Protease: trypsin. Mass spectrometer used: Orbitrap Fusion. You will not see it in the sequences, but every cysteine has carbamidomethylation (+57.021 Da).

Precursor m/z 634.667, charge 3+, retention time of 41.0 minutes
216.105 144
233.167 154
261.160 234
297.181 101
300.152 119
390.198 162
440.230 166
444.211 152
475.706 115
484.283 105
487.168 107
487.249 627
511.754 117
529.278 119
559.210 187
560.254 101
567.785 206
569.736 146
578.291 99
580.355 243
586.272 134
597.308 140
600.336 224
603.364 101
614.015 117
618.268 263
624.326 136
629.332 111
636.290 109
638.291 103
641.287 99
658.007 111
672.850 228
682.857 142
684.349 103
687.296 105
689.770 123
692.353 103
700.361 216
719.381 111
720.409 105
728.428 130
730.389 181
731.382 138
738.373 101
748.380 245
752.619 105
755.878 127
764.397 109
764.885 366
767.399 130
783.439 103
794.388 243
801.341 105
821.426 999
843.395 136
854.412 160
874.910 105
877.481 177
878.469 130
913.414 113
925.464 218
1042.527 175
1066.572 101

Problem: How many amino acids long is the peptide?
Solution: 15 residues.

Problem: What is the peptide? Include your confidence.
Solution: {"FILEEWENLKIPNEK": "confident, 99%"}

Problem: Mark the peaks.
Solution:
mz,ion
233.167,a2
261.160,b2
390.198,y3
487.249,y4
559.210,EWEN internal
600.336,y5
700.361,y11++
728.428,y6
755.878,y12-H2O++
764.885,y12++
821.426,y13++

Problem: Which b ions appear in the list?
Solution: b2.

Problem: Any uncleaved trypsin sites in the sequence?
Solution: Cleavage did not occur after K10; the total is 1.

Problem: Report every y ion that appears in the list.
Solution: y3, y4, y5, y6, y11, y12 and y13.